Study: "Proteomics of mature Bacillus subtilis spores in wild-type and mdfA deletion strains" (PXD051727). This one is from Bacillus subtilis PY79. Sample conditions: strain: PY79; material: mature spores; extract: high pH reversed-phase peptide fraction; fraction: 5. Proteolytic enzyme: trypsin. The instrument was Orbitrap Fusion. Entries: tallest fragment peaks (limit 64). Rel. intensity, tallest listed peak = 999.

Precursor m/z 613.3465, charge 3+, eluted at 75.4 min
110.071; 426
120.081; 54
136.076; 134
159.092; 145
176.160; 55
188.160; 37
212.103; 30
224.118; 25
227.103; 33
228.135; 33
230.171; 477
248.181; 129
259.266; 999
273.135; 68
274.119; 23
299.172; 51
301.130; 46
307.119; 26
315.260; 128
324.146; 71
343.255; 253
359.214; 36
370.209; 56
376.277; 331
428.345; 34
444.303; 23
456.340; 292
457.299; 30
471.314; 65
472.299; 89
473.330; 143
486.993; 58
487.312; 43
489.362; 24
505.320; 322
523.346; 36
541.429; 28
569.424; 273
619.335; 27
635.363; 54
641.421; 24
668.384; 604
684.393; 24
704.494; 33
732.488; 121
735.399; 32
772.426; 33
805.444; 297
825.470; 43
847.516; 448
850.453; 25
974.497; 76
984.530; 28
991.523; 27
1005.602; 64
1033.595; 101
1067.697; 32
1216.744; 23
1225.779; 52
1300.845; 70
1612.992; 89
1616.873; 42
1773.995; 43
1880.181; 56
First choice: (tmt)-IILYDWHYEK(tmt) (0.99)
Mods: a TMT 6/10/11-plex tag on the N-terminus and a TMT 6/10/11-plex tag on K10 | Chemical formula: C84[13C]8H134N16[15N]2O21 | Calculated monoisotopic mass: 1837.0180 Da | Mass error: -0.2 ppm | Matched intensity: 64% | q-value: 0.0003 | Source protein: Protein-glutamine gamma-glutamyltransferase (tgl, P40746) | Position in protein: 144-153 | Species: Bacillus subtilis | Neutral mass: 1837.018 Da | Order not fixed by the main ion series: none
Annotation:
  110.071 immonium H
  136.076 immonium Y
  159.092 immonium W
  230.171 cleaved tag
  273.135 int(HY-CO)
  301.130 int(HY)
  315.260 a1+
  324.146 int(WH)
  343.255 b1+
  376.277 y1+
  428.345 a2+
  456.340 b2+
  487.312 y2-H2O+
  505.320 y2+
  541.429 a3+
  569.424 b3+
  668.384 y3+
  704.494 a4+
  732.488 b4+
  805.444 y4+
  847.516 b5+
  974.497 y5-NH3+
  991.523 y5+
  1005.602 a6+
  1033.595 b6+